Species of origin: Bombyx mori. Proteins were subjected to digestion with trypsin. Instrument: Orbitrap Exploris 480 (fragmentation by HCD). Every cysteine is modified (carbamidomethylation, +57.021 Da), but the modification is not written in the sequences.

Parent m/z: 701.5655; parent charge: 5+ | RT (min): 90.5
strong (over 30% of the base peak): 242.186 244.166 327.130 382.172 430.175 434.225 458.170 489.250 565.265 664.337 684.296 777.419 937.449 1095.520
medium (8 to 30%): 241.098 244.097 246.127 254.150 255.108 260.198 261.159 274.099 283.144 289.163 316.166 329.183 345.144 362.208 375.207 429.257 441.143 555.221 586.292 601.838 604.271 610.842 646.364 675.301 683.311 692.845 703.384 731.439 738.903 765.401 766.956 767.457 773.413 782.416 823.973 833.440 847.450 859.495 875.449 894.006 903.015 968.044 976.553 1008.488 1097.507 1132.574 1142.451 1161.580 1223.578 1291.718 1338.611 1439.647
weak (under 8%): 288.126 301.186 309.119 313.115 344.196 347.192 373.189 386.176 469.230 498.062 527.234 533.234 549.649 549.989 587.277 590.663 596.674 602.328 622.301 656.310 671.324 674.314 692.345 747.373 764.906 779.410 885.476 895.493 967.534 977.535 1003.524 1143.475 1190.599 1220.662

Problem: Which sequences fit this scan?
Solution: LKPAFIKPHGTVTAANASFLTDGASACLVMSEAK (99%)

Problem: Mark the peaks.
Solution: 242.186 b2, 316.166 int(PAF), 329.183 y3-H2O, 344.196 int(FLT-H2O), 345.144 int(TDGA), 347.192 y3, 362.208 int(FLT), 373.189 int(CLV), 434.225 y4, 469.230 y8²⁺, 549.649 b16³⁺, 565.265 y5, 664.337 y6, 731.439 b14²⁺, 766.956 b15²⁺, 767.457 b15²⁺ isotope, 777.419 y7, 823.973 b16²⁺, 859.495 b17²⁺, 894.006 b18-H2O²⁺, 903.015 b18²⁺, 937.449 y8, 967.534 b19-H2O²⁺, 968.044 b19-NH3²⁺, 976.553 b19²⁺, 1008.488 y9, 1095.520 y10, 1223.578 y12, 1338.611 y13, 1439.647 y14

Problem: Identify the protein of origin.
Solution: acetyl-CoA C-acyltransferase (A0A8R2R375), residues 287 to 320.

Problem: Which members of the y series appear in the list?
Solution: y3, y4, y5, y6, y7, y8, y9, y10, y12, y13 and y14.

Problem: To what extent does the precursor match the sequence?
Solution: Calculation gives m/z 701.5663, hence an error of -1.2 ppm.

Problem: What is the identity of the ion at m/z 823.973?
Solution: The peak at m/z 823.973 is b16²⁺: the first 16 residues (LKPAFIKPHGTVTAAN), charge 2+.